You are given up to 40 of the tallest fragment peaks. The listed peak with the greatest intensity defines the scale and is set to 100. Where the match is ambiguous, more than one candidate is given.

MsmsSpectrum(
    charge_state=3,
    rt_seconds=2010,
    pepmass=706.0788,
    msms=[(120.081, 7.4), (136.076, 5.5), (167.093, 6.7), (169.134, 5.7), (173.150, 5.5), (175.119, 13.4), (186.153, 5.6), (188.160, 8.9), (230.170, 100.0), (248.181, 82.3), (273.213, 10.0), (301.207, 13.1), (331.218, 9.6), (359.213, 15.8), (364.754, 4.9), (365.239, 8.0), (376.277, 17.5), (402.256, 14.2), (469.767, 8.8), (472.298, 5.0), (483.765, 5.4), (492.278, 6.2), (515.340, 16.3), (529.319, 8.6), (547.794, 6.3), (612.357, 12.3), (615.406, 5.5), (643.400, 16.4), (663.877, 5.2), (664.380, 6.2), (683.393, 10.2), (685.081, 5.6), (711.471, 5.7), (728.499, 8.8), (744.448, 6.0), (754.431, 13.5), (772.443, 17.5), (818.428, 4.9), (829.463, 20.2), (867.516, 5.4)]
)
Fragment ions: y1 +R 175.119; y4 +PVK[+229.1629] 728.499; y4^2+ 364.754; b1 +[+229.1629]-A 301.207; b6 818.428; y4-17 711.471; b4-64 612.357; b5-64 683.393; b6-64 754.431; b7-64 867.516; a1 273.213; cleaved tag 230.170
Top candidate: [+229.1629]-AM[+15.9949]LDAALVQTEPVK[+229.1629]R
Posterior probability: 0.90
PTMs: a TMT 6/10/11-plex tag on the N-terminus, oxidation on M2 and a TMT 6/10/11-plex tag on K14
Formula: C87[13C]8H164N22[15N]2O27S
Calculated monoisotopic mass: 2115.2128 Da
Error: +0.9 ppm
Matched intensity: 38%
Cleavages seen: 4 of 14
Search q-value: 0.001
Residues the ladder does not order: M2-A6, L7-E11, P12-K14

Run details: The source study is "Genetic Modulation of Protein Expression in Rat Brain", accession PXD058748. The sample was prepared from Rattus norvegicus. Experimental condition: material: whole brain. Protease: trypsin. The mass spectrometer used was Orbitrap Fusion, with HCD as the fragmentation method.